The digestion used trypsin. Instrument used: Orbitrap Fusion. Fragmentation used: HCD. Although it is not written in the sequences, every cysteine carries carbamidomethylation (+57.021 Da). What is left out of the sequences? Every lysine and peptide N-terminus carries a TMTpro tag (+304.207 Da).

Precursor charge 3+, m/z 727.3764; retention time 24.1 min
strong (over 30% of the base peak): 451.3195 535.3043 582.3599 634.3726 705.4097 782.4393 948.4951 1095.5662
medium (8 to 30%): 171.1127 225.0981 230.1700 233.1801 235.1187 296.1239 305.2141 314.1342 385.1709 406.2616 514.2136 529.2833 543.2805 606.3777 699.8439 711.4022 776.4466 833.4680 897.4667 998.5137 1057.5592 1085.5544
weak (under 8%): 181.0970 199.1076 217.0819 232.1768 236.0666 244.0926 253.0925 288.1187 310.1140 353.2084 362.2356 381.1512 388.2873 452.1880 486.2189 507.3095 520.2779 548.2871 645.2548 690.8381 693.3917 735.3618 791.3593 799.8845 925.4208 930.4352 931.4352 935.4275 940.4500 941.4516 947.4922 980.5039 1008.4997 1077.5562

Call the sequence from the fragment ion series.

Precursor m/z 727.3764, charge 3+, neutral mass 2179.107 Da.

y ladder, starting at 19.018 for water plus a proton, read from the C-terminus:
y1 451.3195: +432.3017 = K(+304.21)
y2 582.3599: +131.0404 = M
y3 711.4022: +129.0423 = E
y4 782.4393: +71.0371 = A
y5 897.4667: +115.0274 = D
y6 998.5137: +101.0470 = T
y7 1095.5662: +97.0525 = P
Step from the last y ion to MH+: 1084.55 = a stretch that the mass alone does not identify

Start at 1.007 (a proton) and follow the b series from the N-terminus:
b1 406.2616: +405.2543 = T with the terminal +304.21
b2 535.3043: +129.0427 = E
b3 634.3726: +99.0683 = V
b4 705.4097: +71.0371 = A
b5 776.4466: +71.0369 = A
b6 833.4680: +57.0214 = G
b7 948.4951: +115.0271 = D
b8 1085.5544: +137.0593 = H

The peptide assignment is TEVAAGDHPTDAEMK, for which the calculated mass is 2179.108 Da.

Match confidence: 99%
Annotation:
  171.1127 VA internal
  181.0970 PT-H2O internal
  199.1076 PT internal
  217.0819 TD internal
  225.0981 DH-CO internal
  235.1187 HP internal
  244.0926 AGD internal
  253.0925 DH internal
  288.1187 TDA internal
  296.1239 PTD-H2O internal
  305.2141 cleaved tag
  310.1140 GDH internal
  314.1342 PTD internal
  381.1512 AGDH internal
  385.1709 PTDA internal
  406.2616 b1
  451.3195 y1
  507.3095 a2
  514.2136 PTDAE internal
  535.3043 b2
  543.2805 b8 2+
  548.2871 y7 2+
  582.3599 y2
  606.3777 a3
  634.3726 b3
  645.2548 PTDAEM internal
  690.8381 b11-H2O 2+
  693.3917 y3-H2O
  699.8439 b11 2+
  705.4097 b4
  711.4022 y3
  735.3618 b12 2+
  776.4466 b5
  782.4393 y4
  799.8845 b13 2+
  833.4680 b6
  897.4667 y5
  948.4951 b7
  980.5039 y6-H2O
  998.5137 y6
  1057.5592 a8
  1077.5562 y7-H2O
  1085.5544 b8
  1095.5662 y7